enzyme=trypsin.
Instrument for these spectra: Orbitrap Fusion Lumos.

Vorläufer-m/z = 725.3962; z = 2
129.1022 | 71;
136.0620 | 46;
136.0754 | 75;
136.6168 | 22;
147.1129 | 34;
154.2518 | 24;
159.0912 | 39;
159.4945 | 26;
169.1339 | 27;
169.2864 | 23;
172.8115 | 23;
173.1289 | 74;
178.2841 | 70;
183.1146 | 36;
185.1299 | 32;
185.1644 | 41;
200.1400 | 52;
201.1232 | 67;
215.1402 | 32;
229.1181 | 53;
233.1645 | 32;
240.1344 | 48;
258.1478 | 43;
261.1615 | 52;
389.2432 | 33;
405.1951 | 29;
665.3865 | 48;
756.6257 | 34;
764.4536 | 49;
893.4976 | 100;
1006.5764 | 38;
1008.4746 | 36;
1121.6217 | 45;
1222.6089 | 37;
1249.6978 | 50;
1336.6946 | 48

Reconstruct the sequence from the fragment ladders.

Converting the precursor at m/z 725.3962 (2+) to neutral mass gives 1448.778 Da.

We read the y series from the C-terminus, starting from water plus a proton (19.018):
y1 147.1129: +128.0951 = K
y3 389.2432: +242.1303 = a gap, perhaps E + L/I, or K + N
y5 665.3865: +276.1433 = a gap, perhaps L/I + Y
y6 764.4536: +99.0671 = V
y7 893.4976: +129.0440 = E
y8 1006.5764: +113.0788 = L/I
y9 1121.6217: +115.0453 = D
y ion 1336.6946: +215.0729 = a gap, perhaps N + T, or Q + S
Step from the final y ion to the whole peptide (MH+): 113.09 = L/I

b ladder from the N-terminus, baseline proton = 1.007:
b2 201.1232: +200.1159 = a gap, perhaps L/I + S, or T + V
b3 258.1478: +57.0246 = G

Between the cleavages of b 201.1232 and y 1336.6946, by the precursor mass: 87.03 = S
Between the cleavages of b 258.1478 and y 1121.6217, by the precursor mass: 71.02 = A

Combined: LSGADLEV[gap 276.1433][gap 242.1303]K. These steps give only the mass of each gap. Each L may be isoleucine.

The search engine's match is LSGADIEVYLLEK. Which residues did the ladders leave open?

- YL: calculated 276.147, observed 276.1433
- LE: calculated 242.127, observed 242.1303
Calculated mass 1448.776 Da; observed 1448.778 Da.

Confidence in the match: 0.99
Peaks accounted for: y1 (147.1129) | y3 (389.2432) | y5 (665.3865) | y6 (764.4536) | y7 (893.4976) | y8 (1006.5764) | y9 (1121.6217) | y12 (1336.6946) | b2 (201.1232) | b3 (258.1478) | y1-H2O (129.1022) | b2-H2O (183.1146) | b3-H2O (240.1344) | a2 (173.1289) | int(DI) (229.1181) | imm. Y (136.0754)